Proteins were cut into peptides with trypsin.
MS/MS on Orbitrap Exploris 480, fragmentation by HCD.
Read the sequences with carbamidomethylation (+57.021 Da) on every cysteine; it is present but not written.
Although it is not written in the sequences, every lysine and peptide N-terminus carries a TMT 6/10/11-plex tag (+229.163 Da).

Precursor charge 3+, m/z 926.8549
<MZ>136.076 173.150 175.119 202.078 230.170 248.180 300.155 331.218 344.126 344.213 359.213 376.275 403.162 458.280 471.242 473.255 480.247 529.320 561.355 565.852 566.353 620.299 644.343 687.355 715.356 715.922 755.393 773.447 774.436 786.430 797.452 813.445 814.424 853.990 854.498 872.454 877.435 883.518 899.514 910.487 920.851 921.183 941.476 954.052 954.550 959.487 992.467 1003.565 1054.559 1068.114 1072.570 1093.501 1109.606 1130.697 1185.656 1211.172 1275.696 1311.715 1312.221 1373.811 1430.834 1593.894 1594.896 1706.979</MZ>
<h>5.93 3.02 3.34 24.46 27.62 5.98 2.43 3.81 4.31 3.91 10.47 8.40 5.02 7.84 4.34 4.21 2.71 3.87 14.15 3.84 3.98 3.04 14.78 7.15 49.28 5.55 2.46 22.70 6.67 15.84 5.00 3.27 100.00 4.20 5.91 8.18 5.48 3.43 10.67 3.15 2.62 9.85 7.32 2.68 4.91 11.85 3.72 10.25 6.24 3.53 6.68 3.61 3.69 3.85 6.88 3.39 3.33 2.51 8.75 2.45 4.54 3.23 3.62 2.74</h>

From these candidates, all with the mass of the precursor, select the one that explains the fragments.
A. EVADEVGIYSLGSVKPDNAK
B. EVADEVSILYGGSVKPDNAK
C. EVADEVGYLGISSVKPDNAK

Candidate B, EVADEVSILYGGSVKPDNAK. Matched b and y ions by option: 15 for A, 23 for B and 14 for C.

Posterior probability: 0.99
Ion assignments: 136.08 [imm. Y] | 230.17 [whole tag] | 331.22 [a(1)] | 359.21 [b(1)] | 376.28 [y(1)] | 458.28 [b(2)] | 529.32 [b(3)] | 561.36 [y(3)] | 565.85 [y(6)^2] | 566.35 [y(6)^2 iso1] | 644.34 [b(4)] | 715.92 [y(10)^2] | 797.45 [y(11)^2] | 853.99 [y(12)^2] | 854.50 [y(12)^2 iso1] | 872.45 [b(6)] | 920.85 [precursor-18^3] | 921.18 [precursor-17^3] | 941.48 [b(7)-18] | 954.05 [y(14)^2] | 954.55 [y(14)^2 iso1] | 959.49 [b(7)] | 1003.57 [b(15)^2] | 1054.56 [b(8)-18] | 1068.11 [y(16)^2] | 1072.57 [b(8)] | 1109.61 [b(17)^2] | 1130.70 [y(6)] | 1185.66 [b(9)] | 1373.81 [y(9)] | 1430.83 [y(10)] | 1593.89 [y(11)] | 1594.90 [y(11) iso1] | 1706.98 [y(12)]